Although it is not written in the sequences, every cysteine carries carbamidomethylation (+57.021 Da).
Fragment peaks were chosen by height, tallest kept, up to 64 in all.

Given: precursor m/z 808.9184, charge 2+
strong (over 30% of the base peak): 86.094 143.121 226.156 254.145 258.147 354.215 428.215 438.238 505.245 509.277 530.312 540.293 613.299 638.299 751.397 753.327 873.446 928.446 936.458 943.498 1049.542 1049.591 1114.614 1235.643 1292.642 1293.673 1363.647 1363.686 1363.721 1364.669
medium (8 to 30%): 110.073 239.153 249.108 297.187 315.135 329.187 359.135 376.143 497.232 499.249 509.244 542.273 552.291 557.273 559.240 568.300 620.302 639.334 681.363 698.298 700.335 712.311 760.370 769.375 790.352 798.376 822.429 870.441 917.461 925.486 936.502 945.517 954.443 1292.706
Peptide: GPVAGWINALEAYQK
Assignment confidence: 0.99
Modifications: none
Molecular formula: C75H113N19O21
Theoretical neutral mass: 1615.8358 Da
Precursor error: -8.4 ppm
Intensity explained: 34%
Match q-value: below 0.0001
Source protein: Cytosolic non-specific dipeptidase (CNDP2, Q96KP4)
Protein's organism: Homo sapiens
Observed mass: 1615.822 Da
Stretches of unproven order: G1-V3, Y13-K15
Labelled peaks: [(438.238, "y3"), (509.277, "y4"), (638.299, "y5"), (751.397, "y6"), (822.429, "y7"), (936.458, "y8"), (1049.542, "y9"), (1235.643, "y10"), (1292.642, "y11"), (1363.686, "y12"), (254.145, "b3"), (681.363, "b7"), (258.147, "y2-NH3"), (620.302, "y5-H2O"), (226.156, "a3"), (86.094, "imm(L/I)")]

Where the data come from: The biological material was derived from Homo sapiens. Protein cleavage by trypsin. Run on TripleTOF 5600.